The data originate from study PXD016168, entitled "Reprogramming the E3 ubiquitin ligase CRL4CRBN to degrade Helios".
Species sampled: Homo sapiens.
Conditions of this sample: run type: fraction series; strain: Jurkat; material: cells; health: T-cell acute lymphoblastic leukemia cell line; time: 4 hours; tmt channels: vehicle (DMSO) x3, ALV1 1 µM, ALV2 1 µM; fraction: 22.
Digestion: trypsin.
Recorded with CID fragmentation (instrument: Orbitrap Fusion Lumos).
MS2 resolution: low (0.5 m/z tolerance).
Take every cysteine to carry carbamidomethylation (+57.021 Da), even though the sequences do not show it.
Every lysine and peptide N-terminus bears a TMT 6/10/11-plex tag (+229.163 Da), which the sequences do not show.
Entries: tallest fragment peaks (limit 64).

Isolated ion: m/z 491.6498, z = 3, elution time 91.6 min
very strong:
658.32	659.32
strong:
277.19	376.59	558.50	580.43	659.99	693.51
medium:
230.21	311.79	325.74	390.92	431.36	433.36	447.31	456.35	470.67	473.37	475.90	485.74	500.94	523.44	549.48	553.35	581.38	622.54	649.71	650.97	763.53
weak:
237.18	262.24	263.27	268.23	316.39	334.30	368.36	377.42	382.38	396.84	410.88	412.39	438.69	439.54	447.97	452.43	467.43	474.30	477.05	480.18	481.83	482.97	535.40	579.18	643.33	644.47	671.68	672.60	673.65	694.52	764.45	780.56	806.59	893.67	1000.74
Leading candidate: SRPPLLGFK
Estimated confidence: confident
Alternative assignments: nothing close
Precursor mass error: -0.3 ppm | Explained intensity: 29% | Backbone bonds with an ion: 7 of 8 | Protein: Ubiquitin-protein ligase E3C (UBE3C, Q15386) | Protein positions: 1019-1027
Peak annotations: b5++ = 390.92; b6++ = 447.31; b2-NH3+ = 456.35; b2+ = 473.37; b2+ isotope = 474.30; b7++ = 475.90; prec-H2O+++ = 485.74; y7++ = 500.94; y2+ = 523.44; b8++ = 549.48; b3-NH3+ = 553.35; y8++ = 579.18; y3+ = 580.43; y3+ isotope = 581.38; y4+ = 693.51; y4+ isotope = 694.52; b5-NH3+ = 763.53; b5-NH3+ isotope = 764.45; b5+ = 780.56; y5+ = 806.59; b6+ = 893.67; y7+ = 1000.74